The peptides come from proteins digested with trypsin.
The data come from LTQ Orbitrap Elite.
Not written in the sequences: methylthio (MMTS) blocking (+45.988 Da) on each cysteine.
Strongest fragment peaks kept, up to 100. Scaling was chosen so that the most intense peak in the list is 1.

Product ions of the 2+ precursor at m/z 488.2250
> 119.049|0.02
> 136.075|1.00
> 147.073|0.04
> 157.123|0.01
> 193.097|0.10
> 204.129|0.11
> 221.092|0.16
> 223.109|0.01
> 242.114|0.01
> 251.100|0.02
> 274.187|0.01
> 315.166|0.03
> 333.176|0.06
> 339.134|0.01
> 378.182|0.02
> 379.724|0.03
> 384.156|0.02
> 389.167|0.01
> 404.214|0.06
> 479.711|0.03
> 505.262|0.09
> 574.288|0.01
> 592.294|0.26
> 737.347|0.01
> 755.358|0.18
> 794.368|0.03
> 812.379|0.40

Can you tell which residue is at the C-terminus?
K = lysine.

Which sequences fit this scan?
YGYSTAEGK (confident, 99%)

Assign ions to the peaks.
136.075 = Imm-Y; 193.097 = a2; 221.092 = b2; 223.109 = internal-YS-CO; 251.100 = internal-YS; 315.166 = y3-H2O; 333.176 = y3; 378.182 = y7++; 384.156 = b3; 389.167 = internal-STAE; 404.214 = y4; 479.711 = precursor-NH3++; 505.262 = y5; 574.288 = y6-H2O; 592.294 = y6; 737.347 = y7-H2O; 755.358 = y7; 794.368 = y8-H2O; 812.379 = y8

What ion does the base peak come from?
The signal at m/z 136.075 corresponds to Imm-Y, namely the immonium ion of tyrosine.

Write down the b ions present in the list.
b2 and b3.